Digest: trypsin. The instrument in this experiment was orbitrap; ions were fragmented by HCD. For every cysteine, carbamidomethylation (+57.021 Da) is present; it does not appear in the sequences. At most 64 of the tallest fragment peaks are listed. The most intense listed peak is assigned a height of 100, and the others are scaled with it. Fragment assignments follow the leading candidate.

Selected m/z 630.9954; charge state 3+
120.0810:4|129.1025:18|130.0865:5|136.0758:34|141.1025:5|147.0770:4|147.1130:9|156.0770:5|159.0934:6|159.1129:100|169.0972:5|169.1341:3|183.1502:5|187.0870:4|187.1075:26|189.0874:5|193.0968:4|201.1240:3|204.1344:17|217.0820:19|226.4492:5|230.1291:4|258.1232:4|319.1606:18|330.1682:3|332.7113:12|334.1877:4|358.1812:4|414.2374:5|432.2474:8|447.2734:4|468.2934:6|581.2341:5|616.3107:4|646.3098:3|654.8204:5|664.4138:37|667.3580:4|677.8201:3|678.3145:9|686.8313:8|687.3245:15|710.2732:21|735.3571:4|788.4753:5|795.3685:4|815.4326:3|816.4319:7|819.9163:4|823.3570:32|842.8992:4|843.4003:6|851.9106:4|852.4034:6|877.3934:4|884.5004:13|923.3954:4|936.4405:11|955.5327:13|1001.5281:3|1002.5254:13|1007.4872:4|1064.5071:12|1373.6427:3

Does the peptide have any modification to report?
No, there is none to report.

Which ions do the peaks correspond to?
y1 +K: 147.1130
y4 +HIA: 468.2934
y6 +PV: 664.4138
y6(2+): 332.7113
y7(2+) +Y: 414.2374
y8 +G: 884.5004
y9 +A: 955.5327
b5: 581.2341
b6 +E: 710.2732
b7 +I: 823.3570
b8 +L: 936.4405
b9 +A: 1007.4872
b10 +G: 1064.5071
y1-18: 129.1025
y1-17: 130.0865
y2-17: 201.1240
y15-17(2+): 815.4326
a2: 217.0820
a7: 795.3685
int. PVH: 334.1877
int. PVHI: 447.2734
immonium Y: 136.0758

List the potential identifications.
DEQHAEILAGYPVHIAK
Confidence: high
Could also be: none found

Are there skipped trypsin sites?
No missed cleavages.

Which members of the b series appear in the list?
b5, b6, b7, b8, b9 and b10.

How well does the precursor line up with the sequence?
Since the calculated m/z is 630.9951, the error works out to +0.4 ppm.